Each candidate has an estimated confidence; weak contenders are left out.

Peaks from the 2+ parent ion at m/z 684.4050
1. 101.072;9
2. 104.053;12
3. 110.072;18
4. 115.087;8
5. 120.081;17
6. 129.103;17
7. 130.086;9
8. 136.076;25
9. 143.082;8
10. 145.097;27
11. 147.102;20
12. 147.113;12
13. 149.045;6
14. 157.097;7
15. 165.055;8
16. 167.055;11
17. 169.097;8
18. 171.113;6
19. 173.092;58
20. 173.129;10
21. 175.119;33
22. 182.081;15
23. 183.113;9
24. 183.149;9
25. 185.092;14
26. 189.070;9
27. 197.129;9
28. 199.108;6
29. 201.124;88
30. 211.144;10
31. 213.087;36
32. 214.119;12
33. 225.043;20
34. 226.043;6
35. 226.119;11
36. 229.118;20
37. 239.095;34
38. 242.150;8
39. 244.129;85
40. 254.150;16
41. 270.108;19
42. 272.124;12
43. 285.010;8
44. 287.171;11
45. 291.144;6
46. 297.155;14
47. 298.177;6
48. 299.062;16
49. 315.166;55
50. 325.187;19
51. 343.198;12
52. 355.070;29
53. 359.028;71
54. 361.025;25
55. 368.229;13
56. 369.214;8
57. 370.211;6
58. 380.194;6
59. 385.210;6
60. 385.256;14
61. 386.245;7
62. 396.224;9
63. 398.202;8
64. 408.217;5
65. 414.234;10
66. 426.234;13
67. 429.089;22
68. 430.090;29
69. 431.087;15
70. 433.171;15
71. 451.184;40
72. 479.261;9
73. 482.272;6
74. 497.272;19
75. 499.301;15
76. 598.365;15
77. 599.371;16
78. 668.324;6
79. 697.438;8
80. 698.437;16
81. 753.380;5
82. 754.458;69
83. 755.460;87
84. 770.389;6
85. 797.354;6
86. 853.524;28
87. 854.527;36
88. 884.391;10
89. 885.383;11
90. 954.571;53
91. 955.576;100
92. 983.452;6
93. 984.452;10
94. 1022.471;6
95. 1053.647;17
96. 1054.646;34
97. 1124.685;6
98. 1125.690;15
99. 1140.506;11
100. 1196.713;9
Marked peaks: 175.119 is y1; 385.256 is y3; 499.301 is y4; 598.365 is y5; 697.438 is y6; 754.458 is y7; 853.524 is y8; 954.571 is y9; 1053.647 is y10; 1124.685 is y11; 173.092 is b2; 244.129 is b3; 315.166 is b4; 414.234 is b5; 368.229 is y3-NH3; 482.272 is y4-NH3; 369.214 is y7-NH3^2+; 226.119 is b3-H2O; 297.155 is b4-H2O; 396.224 is b5-H2O; 497.272 is b6-H2O; 145.097 is a2; 287.171 is a4; 214.119 is AAA internal; 242.150 is AAV internal; 325.187 is NPL internal; 343.198 is AAVT internal; 370.211 is GVVN internal
Leading candidate: TAAAVTVGVVNPLR
ID confidence: high
Chemical formula: C60H106N18O18
Calculated mass: 1366.7932 Da
Protein: Calponin-homology (CH) domain-containing protein (CHLRE_17g704300v5, A0A2K3CP55)
Species: Chlamydomonas reinhardtii
Measured neutral mass: 1366.795 Da
Residues whose order the peaks leave open: T1-A2, P12-L13

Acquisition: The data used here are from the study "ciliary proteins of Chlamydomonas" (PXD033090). Biological source: Chlamydomonas reinhardtii. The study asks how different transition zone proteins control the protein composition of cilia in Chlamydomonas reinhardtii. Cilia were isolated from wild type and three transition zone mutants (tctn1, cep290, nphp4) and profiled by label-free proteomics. Sample conditions: strain: 21gr (CC-1690, mt+); genotype: wild type; material: cilia. Peptides were generated by digestion with trypsin. The spectra come from Q Exactive HF, and fragmentation was by HCD.